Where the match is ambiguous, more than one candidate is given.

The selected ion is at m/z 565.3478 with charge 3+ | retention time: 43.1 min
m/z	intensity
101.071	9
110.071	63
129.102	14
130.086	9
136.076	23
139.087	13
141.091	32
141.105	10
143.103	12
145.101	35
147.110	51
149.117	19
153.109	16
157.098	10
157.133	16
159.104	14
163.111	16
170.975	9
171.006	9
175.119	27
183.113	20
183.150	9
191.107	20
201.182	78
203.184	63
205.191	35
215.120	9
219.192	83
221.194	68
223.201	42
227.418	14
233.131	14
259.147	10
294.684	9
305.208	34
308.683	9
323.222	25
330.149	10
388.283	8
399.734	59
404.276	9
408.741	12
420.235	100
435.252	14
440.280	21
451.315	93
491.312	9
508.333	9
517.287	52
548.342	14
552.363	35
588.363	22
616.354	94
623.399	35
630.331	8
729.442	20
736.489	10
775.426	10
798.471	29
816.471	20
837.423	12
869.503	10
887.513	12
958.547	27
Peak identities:
cleaved tag	305.21
b1	420.24
y1	451.32
b2	517.29
y2	552.36
a3	588.36
b3	616.35
y3	623.40
b4	729.44
y4	736.49
b5-H2O	798.47
b5	816.47
b6-H2O	869.50
b6	887.51
b7	958.55
Ranked matches: {"(itraq8)-DPVLSAAIATK(itraq8)": "99%"}
PTMs: an iTRAQ 8-plex tag on the N-terminus and an iTRAQ 8-plex tag on K11
Formula: C62[13C]14H132N18[15N]2O22
Monoisotopic mass: 1693.0235 Da
Precursor mass error: -1.2 ppm
Intensity explained: 35%
Bond coverage: 10 of 10
Neutral mass: 1693.022 Da
Residues whose order the peaks leave open: none

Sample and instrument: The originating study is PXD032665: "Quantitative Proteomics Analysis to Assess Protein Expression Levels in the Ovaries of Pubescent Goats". Sample species: Capra hircus. Protease: trypsin. Analysis was carried out on Q Exactive HF.